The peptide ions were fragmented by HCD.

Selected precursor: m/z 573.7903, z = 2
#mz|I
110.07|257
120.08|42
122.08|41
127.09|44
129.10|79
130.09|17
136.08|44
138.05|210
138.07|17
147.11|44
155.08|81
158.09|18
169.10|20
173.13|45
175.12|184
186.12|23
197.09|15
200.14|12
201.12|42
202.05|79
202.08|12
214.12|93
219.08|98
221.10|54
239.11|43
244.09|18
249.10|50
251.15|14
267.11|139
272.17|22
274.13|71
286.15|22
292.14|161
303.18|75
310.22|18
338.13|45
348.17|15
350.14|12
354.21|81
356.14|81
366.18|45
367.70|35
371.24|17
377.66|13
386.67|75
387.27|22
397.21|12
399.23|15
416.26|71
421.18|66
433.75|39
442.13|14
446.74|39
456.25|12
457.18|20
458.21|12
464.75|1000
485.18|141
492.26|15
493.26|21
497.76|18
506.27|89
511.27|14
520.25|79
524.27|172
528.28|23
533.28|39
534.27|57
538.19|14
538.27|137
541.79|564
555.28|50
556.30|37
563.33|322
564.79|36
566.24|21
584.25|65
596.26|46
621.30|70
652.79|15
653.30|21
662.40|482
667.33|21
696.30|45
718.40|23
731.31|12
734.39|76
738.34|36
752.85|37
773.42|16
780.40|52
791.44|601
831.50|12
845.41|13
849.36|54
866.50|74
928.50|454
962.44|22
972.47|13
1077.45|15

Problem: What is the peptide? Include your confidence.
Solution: AM(+15.99)HEVFLQR
Confidence: very high
Other contenders: none

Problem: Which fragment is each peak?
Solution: 110.07 immonium H | 120.08 immonium F | 155.08 b2-CH4SO+ | 158.09 y1-NH3+ | 175.12 y1+ | 219.08 b2+ | 239.11 int(HE-CO) | 249.10 int(HE-H2O) | 267.11 int(HE) | 286.15 y2-NH3+ | 292.14 b3-CH4SO+ | 303.18 y2+ | 338.13 b3-H2O+ | 348.17 int(HEV-H2O) | 356.14 b3+ | 366.18 int(HEV) | 399.23 y3-NH3+ | 416.26 y3+ | 421.18 b4-CH4SO+ | 457.18 a4+ | 464.75 y7++ | 485.18 b4+ | 506.27 y8-CH4SO++ | 520.25 b5-CH4SO+ | 538.27 y8++ | 541.79 precursor-CH4SO++ | 563.33 y4+ | 564.79 precursor-H2O++ | 566.24 b5-H2O+ | 584.25 b5+ | 662.40 y5+ | 773.42 y6-H2O+ | 780.40 b7-CH4SO+ | 791.44 y6+ | 928.50 y7+ | 972.47 b8+